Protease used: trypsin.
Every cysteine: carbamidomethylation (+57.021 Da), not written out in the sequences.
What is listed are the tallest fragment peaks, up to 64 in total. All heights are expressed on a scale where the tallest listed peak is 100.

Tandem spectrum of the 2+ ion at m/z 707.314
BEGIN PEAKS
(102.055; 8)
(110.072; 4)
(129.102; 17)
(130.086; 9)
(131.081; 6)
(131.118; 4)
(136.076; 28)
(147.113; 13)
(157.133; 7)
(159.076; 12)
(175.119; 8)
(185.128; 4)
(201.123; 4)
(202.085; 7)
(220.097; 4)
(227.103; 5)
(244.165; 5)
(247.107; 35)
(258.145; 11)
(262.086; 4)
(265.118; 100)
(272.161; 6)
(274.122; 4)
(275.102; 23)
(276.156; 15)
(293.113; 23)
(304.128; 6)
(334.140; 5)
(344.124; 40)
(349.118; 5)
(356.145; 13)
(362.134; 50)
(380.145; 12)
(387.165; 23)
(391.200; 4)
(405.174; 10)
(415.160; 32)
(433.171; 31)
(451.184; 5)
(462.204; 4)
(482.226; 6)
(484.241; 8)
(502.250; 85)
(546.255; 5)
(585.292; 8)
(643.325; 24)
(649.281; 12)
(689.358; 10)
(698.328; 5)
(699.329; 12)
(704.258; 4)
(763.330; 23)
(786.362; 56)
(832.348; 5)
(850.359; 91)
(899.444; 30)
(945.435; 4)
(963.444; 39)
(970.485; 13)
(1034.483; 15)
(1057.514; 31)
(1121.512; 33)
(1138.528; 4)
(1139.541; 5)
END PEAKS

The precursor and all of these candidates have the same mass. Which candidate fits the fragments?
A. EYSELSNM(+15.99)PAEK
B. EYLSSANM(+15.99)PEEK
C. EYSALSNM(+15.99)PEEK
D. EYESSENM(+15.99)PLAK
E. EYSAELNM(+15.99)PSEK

Choice C, EYSALSNM(+15.99)PEEK. Compare the matched b and y ions: 6 for A, 7 for B, 13 for C, 4 for D and 9 for E.

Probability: 99%
Peaks accounted for:
y1: 147.113
y2: 276.156
y4: 502.250
y5: 649.281
y6: 763.330
y7: 850.359
y8: 963.444
y8^2: 482.226
y9: 1034.483
y10: 1121.512
b2: 293.113
b3: 380.145
b4: 451.184
y1-H2O: 129.102
y1-NH3: 130.086
y2-H2O: 258.145
y4-H2O: 484.241
y6-CH4SO: 699.329
y7-CH4SO: 786.362
y7-H2O: 832.348
y8-CH4SO: 899.444
y8-H2O: 945.435
y9-CH4SO: 970.485
y10-CH4SO: 1057.514
b2-H2O: 275.102
b3-H2O: 362.134
b4-H2O: 433.171
b5-H2O: 546.255
a1: 102.055
a2: 265.118
internal SA-CO: 131.081
internal AL-CO: 157.133
internal SA: 159.076
internal AL: 185.128
internal LS: 201.123
internal PE: 227.103
internal NM(+15.99): 262.086
internal SAL: 272.161
internal SNM(+15.99): 349.118
internal PEE: 356.145
internal LSNM(+15.99): 462.204
Y immonium: 136.076